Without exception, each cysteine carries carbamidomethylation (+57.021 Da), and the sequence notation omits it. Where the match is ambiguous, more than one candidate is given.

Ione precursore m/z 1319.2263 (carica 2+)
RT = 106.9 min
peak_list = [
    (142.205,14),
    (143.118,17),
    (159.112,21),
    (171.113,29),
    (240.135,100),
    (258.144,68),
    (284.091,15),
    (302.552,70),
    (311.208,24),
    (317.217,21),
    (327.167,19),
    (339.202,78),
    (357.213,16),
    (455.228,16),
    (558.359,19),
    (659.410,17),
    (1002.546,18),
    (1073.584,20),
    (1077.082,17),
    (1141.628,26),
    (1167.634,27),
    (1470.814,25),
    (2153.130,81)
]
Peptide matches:
1. AVSVKPQTQVEGLNIAEDVTQLIGK (probable, 90%)
PTMs: none
Calculated mass: 2636.4385 Da
Precursor error: -0.2 ppm
Matched intensity: 77%
From protein: Cysteine synthase (KK1_032004, A0A151RV53)
Observed mass: 2636.438 Da
Order taken from the database: A1-V2, P6-E11, G12-I15, E17-V19, Q21-L22, I23-K25
Fragment assignments:
  143.118 a2
  171.113 b2
  240.135 b3-H2O
  258.144 b3
  317.217 y3
  327.167 internal-PQT
  339.202 b4-H2O
  357.213 b4
  455.228 internal-PQTQ
  558.359 y5
  659.410 y6
  1002.546 y9
  1073.584 y10
  1077.082 y20++
  1167.634 b11
  1470.814 y14
  2153.130 y20

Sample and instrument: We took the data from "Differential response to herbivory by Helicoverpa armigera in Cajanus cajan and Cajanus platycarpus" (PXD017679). Sample organism: Cajanus cajan. Recorded for this sample: material: leaf. Digestion of the proteins employed trypsin. MS instrument: Q Exactive HF.